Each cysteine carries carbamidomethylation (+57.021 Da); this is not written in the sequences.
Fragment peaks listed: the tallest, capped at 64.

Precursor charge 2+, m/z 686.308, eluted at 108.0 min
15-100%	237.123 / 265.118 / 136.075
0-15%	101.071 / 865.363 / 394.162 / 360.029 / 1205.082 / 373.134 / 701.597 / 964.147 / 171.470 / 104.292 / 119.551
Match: TYEIDSNLCEK
Assignment confidence: high
Modified residues: only the fixed ones
Matched intensity: 67%
Bonds covered: 3 of 10
Protein: Ribosomal RNA small subunit methyltransferase A (rsmA, Q9ZJI7)
Position in protein: 56-66
Protein's organism: Helicobacter pylori
Observed mass: 1370.601 Da
Order not fixed by the main ion series: T1-Y2, D5-K11
Interpreted peaks: 136.075 immonium Y; 237.123 a2; 265.118 b2; 394.162 b3; 865.363 y7

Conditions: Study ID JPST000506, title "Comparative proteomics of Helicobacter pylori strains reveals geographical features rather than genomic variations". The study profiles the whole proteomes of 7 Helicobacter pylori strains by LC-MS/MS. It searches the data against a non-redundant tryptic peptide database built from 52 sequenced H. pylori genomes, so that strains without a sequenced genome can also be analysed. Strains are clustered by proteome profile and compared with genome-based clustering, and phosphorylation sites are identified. The sample: organism: Helicobacter pylori. The proteins had been digested by trypsin.